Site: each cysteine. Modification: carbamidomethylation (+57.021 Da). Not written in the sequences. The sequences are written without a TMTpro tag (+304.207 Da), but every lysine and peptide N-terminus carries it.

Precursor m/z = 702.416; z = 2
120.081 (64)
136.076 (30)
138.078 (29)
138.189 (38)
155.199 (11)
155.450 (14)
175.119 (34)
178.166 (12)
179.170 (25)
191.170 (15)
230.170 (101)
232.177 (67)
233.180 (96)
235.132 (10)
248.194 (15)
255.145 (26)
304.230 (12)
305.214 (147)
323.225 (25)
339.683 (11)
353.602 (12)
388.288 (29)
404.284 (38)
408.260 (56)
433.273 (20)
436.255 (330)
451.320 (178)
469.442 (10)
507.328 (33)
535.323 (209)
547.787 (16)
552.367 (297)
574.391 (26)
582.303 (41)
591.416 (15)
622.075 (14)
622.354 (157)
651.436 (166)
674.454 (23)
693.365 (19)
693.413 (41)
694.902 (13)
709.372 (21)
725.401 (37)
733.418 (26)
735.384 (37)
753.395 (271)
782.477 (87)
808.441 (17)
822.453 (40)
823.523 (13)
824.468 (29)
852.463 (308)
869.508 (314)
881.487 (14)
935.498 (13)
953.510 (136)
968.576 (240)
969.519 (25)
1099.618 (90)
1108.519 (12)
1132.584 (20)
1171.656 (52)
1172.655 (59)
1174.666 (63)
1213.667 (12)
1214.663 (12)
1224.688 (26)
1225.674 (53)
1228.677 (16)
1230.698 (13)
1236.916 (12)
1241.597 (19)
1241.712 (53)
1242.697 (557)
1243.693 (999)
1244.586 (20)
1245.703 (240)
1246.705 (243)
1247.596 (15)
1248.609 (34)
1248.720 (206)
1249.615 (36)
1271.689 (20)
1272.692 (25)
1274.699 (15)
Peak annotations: 451.32 y1; 552.37 y2; 651.44 y3; 782.48 y4; 869.51 y5; 968.58 y6; 436.26 b1; 535.32 b2; 622.35 b3; 753.40 b4; 852.46 b5; 953.51 b6; 735.38 b4-18; 935.50 b6-18; 408.26 a1; 507.33 a2; 725.40 a4; 824.47 a5; 693.41 parent-18^2; 305.21 cleaved tag
Proposed sequence: MVSMVTK (confidence 99%)
Mods: only the fixed ones; Elemental formula: C49[13C]14H112N10[15N]4O16S2; Calculated monoisotopic mass: 1402.8173 Da; Intensity explained: 44%; Source protein: Ubiquitin-like modifier-activating enzyme 1 (Uba1, Q02053); Protein positions: 220-226; Precursor neutral mass: 1402.817 Da; Residues the ladder does not order: none

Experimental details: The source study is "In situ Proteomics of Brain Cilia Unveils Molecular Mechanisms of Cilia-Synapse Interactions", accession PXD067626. The sample was obtained from Mus musculus. Sample conditions: extract: streptavidin-enriched biotinylated proteins; fraction: fraction 11. Protease: trypsin. Fragmentation was carried out by HCD.